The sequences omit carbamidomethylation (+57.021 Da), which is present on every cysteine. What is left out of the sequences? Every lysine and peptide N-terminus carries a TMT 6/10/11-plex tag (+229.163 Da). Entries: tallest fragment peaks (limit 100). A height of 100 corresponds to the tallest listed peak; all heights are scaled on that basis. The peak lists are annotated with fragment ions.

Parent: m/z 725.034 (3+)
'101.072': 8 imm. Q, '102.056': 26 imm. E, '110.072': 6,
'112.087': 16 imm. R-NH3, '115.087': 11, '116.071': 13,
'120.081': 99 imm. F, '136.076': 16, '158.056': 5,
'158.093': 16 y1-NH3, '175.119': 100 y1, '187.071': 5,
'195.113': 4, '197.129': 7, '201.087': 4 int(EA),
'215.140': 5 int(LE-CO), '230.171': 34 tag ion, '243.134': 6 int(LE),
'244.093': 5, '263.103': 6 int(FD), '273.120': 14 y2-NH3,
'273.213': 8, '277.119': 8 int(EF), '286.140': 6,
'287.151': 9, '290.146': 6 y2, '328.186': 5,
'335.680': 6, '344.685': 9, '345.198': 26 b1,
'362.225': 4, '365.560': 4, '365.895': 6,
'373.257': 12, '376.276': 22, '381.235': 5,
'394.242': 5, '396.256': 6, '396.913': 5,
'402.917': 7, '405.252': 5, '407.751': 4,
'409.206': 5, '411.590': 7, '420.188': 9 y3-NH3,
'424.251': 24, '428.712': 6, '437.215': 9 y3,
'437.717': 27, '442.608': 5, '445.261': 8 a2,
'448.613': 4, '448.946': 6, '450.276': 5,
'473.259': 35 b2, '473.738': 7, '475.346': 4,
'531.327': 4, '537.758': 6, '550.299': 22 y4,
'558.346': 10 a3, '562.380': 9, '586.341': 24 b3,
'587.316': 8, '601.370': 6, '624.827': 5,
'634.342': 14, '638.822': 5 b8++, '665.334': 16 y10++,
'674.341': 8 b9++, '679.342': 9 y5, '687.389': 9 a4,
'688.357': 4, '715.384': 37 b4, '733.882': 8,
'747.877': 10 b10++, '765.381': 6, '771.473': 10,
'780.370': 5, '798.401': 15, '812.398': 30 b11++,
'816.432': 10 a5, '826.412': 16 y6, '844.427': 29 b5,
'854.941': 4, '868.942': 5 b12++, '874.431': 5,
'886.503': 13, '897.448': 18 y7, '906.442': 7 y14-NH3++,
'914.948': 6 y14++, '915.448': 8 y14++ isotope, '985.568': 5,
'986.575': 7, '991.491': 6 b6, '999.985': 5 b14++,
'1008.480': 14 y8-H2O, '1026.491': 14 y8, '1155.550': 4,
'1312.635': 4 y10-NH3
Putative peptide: DQLEEFREAFELFDR, probability 0.99
Mods: only the fixed ones; Molecular formula: C95[13C]4H146N23[15N]O31; Monoisotopic mass: 2172.0690 Da; Cleavages seen: 14 of 14; From protein: Myosin light chain 6B (Myl6b, Q8CI43); Residues: 63-77; Taxon: Mus musculus; Stretches of unproven order: none

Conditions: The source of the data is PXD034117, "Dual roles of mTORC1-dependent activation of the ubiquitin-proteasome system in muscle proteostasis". Sampled organism(s): Mus musculus. Experimental condition: material: skeletal muscle. Cleaved with trypsin. The experiment used Q Exactive HF as its mass spectrometer.